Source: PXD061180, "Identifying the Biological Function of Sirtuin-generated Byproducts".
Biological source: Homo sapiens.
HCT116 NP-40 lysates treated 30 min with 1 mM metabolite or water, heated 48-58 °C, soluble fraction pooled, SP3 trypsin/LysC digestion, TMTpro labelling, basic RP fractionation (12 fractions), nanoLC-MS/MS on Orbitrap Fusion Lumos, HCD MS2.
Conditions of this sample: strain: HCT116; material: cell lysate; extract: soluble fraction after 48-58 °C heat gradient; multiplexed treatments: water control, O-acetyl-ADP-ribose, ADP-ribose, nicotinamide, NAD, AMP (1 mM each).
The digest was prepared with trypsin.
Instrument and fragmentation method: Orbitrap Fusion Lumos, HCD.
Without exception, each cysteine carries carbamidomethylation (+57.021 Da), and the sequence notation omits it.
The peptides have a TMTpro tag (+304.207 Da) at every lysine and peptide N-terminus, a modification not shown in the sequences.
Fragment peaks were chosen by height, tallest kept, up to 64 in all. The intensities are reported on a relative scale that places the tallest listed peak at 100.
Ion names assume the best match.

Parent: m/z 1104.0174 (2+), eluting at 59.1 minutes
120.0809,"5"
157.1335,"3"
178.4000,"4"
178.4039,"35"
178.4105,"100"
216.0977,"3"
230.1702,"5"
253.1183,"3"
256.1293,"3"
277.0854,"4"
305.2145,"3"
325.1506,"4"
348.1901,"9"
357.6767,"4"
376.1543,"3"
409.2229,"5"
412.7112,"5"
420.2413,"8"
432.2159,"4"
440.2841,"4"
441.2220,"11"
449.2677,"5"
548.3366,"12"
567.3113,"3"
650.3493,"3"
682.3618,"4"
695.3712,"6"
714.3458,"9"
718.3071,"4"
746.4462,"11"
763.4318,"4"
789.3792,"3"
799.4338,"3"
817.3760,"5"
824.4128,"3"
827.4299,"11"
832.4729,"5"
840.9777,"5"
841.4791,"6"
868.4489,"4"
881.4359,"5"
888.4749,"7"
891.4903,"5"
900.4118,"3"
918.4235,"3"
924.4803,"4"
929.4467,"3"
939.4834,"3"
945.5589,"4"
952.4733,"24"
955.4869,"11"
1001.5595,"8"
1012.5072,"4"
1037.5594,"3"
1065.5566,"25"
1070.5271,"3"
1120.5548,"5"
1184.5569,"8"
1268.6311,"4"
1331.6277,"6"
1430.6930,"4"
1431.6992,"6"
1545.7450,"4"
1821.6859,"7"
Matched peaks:
  120.0809 imm F
  305.2145 tag ion
  420.2413 b1
  567.3113 b2
  650.3493 b3-CH4SO
  714.3458 b3
  763.4318 b4-CH4SO
  799.4338 a4
  827.4299 b4
  891.4903 b5-CH4SO
  955.4869 b5
  1012.5072 b6
  1120.5548 b8-CH4SO
  1184.5569 b8
  1331.6277 b9
  1430.6930 b10
  1431.6992 b10 M+1
Proposed peptide: DFM[Oxidation]IQGGDFVNGDGTGVAS [90%]
Modifications: oxidation on M3
Chemical formula: C88[13C]7H144N22[15N]2O34S
Calculated monoisotopic mass: 2206.0173 Da
Precursor error: +1.3 ppm
Backbone bonds with an ion: 9 of 18
Termini: one end was not made by the enzyme
Stretches of unproven order: G7-D8, N11-S19